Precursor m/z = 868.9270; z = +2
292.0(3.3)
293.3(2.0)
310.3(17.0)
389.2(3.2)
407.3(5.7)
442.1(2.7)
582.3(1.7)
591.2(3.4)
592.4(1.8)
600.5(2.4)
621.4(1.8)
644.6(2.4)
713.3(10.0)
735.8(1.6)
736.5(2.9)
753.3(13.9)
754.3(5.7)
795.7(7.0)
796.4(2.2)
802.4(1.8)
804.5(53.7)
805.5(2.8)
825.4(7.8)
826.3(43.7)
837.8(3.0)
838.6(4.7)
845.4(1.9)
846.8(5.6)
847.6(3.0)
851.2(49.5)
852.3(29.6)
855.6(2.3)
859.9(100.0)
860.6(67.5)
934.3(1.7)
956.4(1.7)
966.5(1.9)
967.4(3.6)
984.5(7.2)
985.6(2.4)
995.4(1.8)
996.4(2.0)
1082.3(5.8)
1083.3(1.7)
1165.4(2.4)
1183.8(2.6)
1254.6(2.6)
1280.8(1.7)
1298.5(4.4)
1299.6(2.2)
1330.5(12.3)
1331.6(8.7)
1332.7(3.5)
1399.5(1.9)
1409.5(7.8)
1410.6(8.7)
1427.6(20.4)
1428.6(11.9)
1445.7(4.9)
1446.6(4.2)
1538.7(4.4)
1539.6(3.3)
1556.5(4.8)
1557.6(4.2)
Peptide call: ER(+6.02)DFTSLENTVEER(+6.02)
Reliability: confident
Modified residues: a heavy SILAC label on R2 and a heavy SILAC label on R14; Formula: C59[13C]12H113N21O29; Monoisotopic mass: 1735.8416 Da; Precursor error: -1.2 ppm; Intensity explained: 53%; Bond coverage: 9 of 13; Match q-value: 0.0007; From protein: Cytoskeleton-associated protein 4 (Ckap4, Q8BMK4); Taxon: Mus musculus; Order not shown by the fragments: F4-T5, S6-L7, N9-V11
Fragment ions:
292.0(3.3) [none]
293.3(2.0) [none]
310.3(17.0) [y2]
389.2(3.2) [b3-H2O]
407.3(5.7) [b3]
442.1(2.7) [none]
582.3(1.7) [none]
591.2(3.4) [none]
592.4(1.8) [none]
600.5(2.4) [none]
621.4(1.8) [none]
644.6(2.4) [none]
713.3(10.0) [none]
735.8(1.6) [none]
736.5(2.9) [none]
753.3(13.9) [y6]
754.3(5.7) [y6+i]
795.7(7.0) [none]
796.4(2.2) [none]
802.4(1.8) [none]
804.5(53.7) [y13²⁺]
805.5(2.8) [none]
825.4(7.8) [none]
826.3(43.7) [none]
837.8(3.0) [none]
838.6(4.7) [none]
845.4(1.9) [none]
846.8(5.6) [none]
847.6(3.0) [none]
851.2(49.5) [none]
852.3(29.6) [none]
855.6(2.3) [b7]
859.9(100.0) [parent-H2O²⁺]
860.6(67.5) [none]
934.3(1.7) [none]
956.4(1.7) [none]
966.5(1.9) [b8-H2O]
967.4(3.6) [b8-NH3]
984.5(7.2) [b8]
985.6(2.4) [b8+i]
995.4(1.8) [none]
996.4(2.0) [none]
1082.3(5.8) [y9]
1083.3(1.7) [y9+i]
1165.4(2.4) [y10-H2O]
1183.8(2.6) [none]
1254.6(2.6) [none]
1280.8(1.7) [none]
1298.5(4.4) [b11]
1299.6(2.2) [b11+i]
1330.5(12.3) [y11]
1331.6(8.7) [y11+i]
1332.7(3.5) [none]
1399.5(1.9) [none]
1409.5(7.8) [b12-H2O]
1410.6(8.7) [b12-NH3]
1427.6(20.4) [b12]
1428.6(11.9) [b12+i]
1445.7(4.9) [y12]
1446.6(4.2) [y12+i]
1538.7(4.4) [b13-H2O]
1539.6(3.3) [none]
1556.5(4.8) [b13]
1557.6(4.2) [b13+i]

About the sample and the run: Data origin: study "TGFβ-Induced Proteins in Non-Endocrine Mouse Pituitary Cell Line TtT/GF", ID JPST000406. The sample is from Mus musculus. Recorded for this sample: strain: TtT/GF; material: cultured cells; silac mix: vehicle (light) and TGFβ (heavy); fraction: fraction 2. For digestion, trypsin was used. Spectrometer: LTQ Orbitrap. Fragment m/z values are accurate only to about 0.5.